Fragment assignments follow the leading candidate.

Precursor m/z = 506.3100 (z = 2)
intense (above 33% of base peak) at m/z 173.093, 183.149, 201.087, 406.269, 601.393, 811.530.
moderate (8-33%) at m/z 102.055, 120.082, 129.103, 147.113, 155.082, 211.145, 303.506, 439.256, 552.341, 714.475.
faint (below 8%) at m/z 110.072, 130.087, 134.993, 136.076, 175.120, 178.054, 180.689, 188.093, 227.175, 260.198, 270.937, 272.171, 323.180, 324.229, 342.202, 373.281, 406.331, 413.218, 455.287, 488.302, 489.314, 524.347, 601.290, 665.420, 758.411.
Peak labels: y1 +K (147.113) | y2 +L (260.198) | y5 +LEV (601.393) | y6 +I (714.475) | y7 +P (811.530) | y7++ (406.269) | b2 +AE (201.087) | y1-H2O (129.103) | y1-NH3 (130.087) | a2 (173.093) | internal-PI-CO (183.149) | internal-PI (211.145) | internal-IL (227.175) | internal-PIL (324.229) | internal-LEV (342.202) | internal-ILEV (455.287) | internal-PILEV (552.341) | internal-PILEVL (665.420) | Imm-E (102.055)
Assignment: AEPILEVLK
Certainty: 0.99
Alternatives: none
Modified residues: none; Chemical formula: C47H82N10O14; Error: +4.2 ppm; Intensity explained: 76%; Cleavages seen: 5 of 8; Neutral mass: 1010.605 Da

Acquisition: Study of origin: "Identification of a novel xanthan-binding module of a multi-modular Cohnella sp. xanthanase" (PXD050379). The specimen is from Cohnella sp. Recorded for this sample: strain: 56 VKM B-36720; genome: JAZDQE000000000; material: culture supernatant (secretome); extract: in-gel tryptic digest. The protein sample was treated with trypsin for digestion. The instrument was Q Exactive HF, and the fragmentation method was HCD.